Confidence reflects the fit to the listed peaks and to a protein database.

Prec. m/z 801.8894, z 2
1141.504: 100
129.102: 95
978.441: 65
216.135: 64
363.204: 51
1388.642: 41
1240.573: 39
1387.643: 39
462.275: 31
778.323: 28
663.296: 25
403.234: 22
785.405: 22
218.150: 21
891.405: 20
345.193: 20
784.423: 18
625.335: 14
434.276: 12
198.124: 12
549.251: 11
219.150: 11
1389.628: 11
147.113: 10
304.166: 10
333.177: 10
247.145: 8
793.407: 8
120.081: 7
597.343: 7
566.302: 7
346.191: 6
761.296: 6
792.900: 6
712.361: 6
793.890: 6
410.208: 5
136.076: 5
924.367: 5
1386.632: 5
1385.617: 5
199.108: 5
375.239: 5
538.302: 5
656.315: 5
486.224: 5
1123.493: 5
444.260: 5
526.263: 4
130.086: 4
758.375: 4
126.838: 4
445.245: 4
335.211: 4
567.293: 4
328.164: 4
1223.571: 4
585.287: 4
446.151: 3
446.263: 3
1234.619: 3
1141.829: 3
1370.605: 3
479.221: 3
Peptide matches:
1. SKFVYSIDNSEDAK	0.99
Molecular formula: C70H107N17O26 | Theoretical neutral mass: 1601.7573 Da | Explained intensity: 83% | Bonds covered: 12 of 13 | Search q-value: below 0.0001 | Measured neutral mass: 1601.764 Da | Order not fixed by the main ion series: S10-E11
Identified fragments:
1141.504: 100 <y10>
129.102: 95 <y1-H2O>
978.441: 65 <y9>
216.135: 64 <b2>
363.204: 51 <b3>
1388.642: 41 <y12 13C>
1240.573: 39 <y11>
1387.643: 39 <y12>
462.275: 31 <b4>
778.323: 28 <y7>
663.296: 25 <y6>
403.234: 22 <?>
785.405: 22 <?>
218.150: 21 <y2>
891.405: 20 <y8>
345.193: 20 <b3-H2O>
784.423: 18 <?>
625.335: 14 <b5>
434.276: 12 <a4>
198.124: 12 <b2-H2O>
549.251: 11 <y5>
219.150: 11 <internal FV-CO>
1389.628: 11 <?>
147.113: 10 <y1>
304.166: 10 <?>
333.177: 10 <y3>
247.145: 8 <internal FV>
793.407: 8 <?>
120.081: 7 <imm(F)>
597.343: 7 <a5>
566.302: 7 <?>
346.191: 6 <?>
761.296: 6 <y7-NH3>
792.900: 6 <?>
712.361: 6 <b6>
793.890: 6 <?>
410.208: 5 <internal FVY>
136.076: 5 <imm(Y)>
924.367: 5 <?>
1386.632: 5 <b12 13C>
1385.617: 5 <b12>
199.108: 5 <b2-NH3>
375.239: 5 <internal KFV>
538.302: 5 <internal KFVY>
656.315: 5 <?>
486.224: 5 <?>
1123.493: 5 <y10-H2O>
444.260: 5 <b4-H2O>
526.263: 4 <?>
130.086: 4 <y1-NH3>
758.375: 4 <y13++>
126.838: 4 <?>
445.245: 4 <b4-NH3>
335.211: 4 <a3>
567.293: 4 <?>
328.164: 4 <?>
1223.571: 4 <?>
585.287: 4 <?>
446.151: 3 <internal DNSE>
446.263: 3 <?>
1234.619: 3 <?>
1141.829: 3 <?>
1370.605: 3 <y12-NH3>
479.221: 3 <?>

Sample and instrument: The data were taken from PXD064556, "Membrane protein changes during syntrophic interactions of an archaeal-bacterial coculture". The study covers Nitratidesulfovibrio vulgaris str. Hildenborough and Methanococcus maripaludis S2. Recorded for this sample: treatment: monoculture; material: whole cells; medium: CCMA medium, anaerobic, 37 °C; time: stationary phase. The proteins had been digested by trypsin. How were the spectra acquired? On Orbitrap Exploris 480, using HCD.